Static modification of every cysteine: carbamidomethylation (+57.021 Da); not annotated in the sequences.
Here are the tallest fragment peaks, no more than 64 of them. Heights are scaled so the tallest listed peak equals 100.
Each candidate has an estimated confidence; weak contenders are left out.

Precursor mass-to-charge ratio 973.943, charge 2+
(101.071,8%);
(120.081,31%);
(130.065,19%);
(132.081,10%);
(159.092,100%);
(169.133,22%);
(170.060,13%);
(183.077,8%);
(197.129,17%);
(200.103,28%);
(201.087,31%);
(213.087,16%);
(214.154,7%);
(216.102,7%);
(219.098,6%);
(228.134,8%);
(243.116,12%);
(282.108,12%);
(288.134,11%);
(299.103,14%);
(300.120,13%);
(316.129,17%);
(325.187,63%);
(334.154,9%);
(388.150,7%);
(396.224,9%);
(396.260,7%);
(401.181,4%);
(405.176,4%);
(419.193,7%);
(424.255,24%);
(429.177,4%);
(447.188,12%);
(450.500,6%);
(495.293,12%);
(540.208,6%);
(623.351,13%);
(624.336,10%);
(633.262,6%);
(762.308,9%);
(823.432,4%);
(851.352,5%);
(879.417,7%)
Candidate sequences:
1) AQPVQVAEGSEPDSFWEA (0.90)
Chemical formula: C86H123N21O31; Calculated mass: 1945.8694 Da; Bonds covered: 7 of 17; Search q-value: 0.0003; Precursor neutral mass: 1945.871 Da; Peptide ends: one end was not made by the enzyme; Stretches of unproven order: A1-Q2, P3-V4, Q5-V6, A7-E8, G9-E11, P12-F15, E17-A18
What each peak is:
mz,ion
101.071,imm(Q)
120.081,imm(F)
159.092,imm(W)
183.077,b2-NH3+
200.103,b2+
201.087,y2-H2O+
219.098,y2+
282.108,internal PDS-H2O
300.120,internal PDS
325.187,internal QPV
396.224,b4+
405.176,y3+
424.255,internal PVQV
447.188,internal PDSF
495.293,internal PVQVA
623.351,b6+
624.336,internal PVQVAE
762.308,internal PDSFWE
823.432,b8+
851.352,y7+

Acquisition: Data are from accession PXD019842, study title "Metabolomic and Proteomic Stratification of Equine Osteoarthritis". The sample analysed here came from Equus caballus. The sample: material: synovial fluid; extract: ProteoMiner depleted. Digestion: trypsin. What were the spectra measured on? Q Exactive.